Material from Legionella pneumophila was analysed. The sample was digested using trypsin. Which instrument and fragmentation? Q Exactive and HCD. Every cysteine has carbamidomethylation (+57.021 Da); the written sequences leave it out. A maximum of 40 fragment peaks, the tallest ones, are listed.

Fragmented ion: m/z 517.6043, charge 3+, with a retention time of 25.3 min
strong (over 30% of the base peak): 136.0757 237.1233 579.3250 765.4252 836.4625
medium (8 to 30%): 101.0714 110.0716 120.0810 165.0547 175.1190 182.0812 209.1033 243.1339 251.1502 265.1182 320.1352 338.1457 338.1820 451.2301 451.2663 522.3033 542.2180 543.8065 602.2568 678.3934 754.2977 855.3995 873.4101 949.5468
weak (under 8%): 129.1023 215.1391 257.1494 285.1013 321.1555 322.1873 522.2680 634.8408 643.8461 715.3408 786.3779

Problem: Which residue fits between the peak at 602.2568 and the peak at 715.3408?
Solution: Delta = 113.0840; match: leucine or isoleucine (L/I) (residue mass 113.0841).

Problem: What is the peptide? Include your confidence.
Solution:
1. TYQ[+0.9840]AHLASVGAIYR, probability 0.95

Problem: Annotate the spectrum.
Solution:
110.07,immonium H
136.08,immonium Y
175.12,y1
209.10,int AH
237.12,a2
251.15,int HL
265.12,b2
321.16,y2-NH3
322.19,int AHL
338.15,int Q[+0.9840]AH
338.18,y2
451.23,int Q[+0.9840]AHL
451.27,y3
522.30,y4
543.81,y10^2+
579.33,y5
602.26,b5
634.84,y12-H2O^2+
643.85,y12^2+
678.39,y6
715.34,b6
765.43,y7
786.38,b7
836.46,y8
855.40,b8-H2O
873.41,b8
949.55,y9